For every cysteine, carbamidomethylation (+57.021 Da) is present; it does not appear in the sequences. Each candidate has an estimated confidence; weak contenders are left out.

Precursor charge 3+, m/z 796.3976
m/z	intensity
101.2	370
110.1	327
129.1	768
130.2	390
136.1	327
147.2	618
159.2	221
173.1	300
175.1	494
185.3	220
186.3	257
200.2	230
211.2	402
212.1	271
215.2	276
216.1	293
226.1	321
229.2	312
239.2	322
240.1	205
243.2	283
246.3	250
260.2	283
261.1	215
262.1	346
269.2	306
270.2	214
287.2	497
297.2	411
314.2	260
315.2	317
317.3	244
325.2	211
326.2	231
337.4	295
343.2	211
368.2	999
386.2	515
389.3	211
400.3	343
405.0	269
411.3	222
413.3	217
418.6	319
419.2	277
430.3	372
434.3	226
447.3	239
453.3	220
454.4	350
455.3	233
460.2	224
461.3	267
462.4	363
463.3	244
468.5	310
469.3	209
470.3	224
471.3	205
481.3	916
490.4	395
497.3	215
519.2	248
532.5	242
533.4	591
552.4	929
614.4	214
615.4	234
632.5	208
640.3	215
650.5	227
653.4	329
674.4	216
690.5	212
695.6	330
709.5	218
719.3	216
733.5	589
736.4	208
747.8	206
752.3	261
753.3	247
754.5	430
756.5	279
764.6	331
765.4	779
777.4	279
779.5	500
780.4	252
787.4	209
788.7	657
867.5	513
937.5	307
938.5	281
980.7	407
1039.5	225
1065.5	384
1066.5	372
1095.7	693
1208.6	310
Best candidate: [Delta:H(2)C(2)]-KGIHPNYVEITATCSCGNVIK (0.35)
Measured neutral mass: 2386.171 Da
Marked peaks: 110.1: imm H, 129.1: y1-H2O, 136.1: imm Y, 147.2: y1, 243.2: y2-NH3, 260.2: y2, 297.2: a3, 325.2: b3, 337.4: b6²⁺, 389.3: y7²⁺, 462.4: b4, 468.5: b8²⁺, 640.3: b11²⁺, 690.5: y6, 747.8: b20³⁺, 777.4: y7, 937.5: y8

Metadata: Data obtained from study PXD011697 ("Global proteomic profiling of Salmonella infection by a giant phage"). Conditions of this sample: organism: Salmonella enterica serovar Typhimurium; material: cells; medium: M9CA medium with glucose. The protein sample was treated with trypsin for digestion. The instrument was Orbitrap Fusion Lumos. Low-resolution MS/MS; allow 0.5 m/z on fragment masses.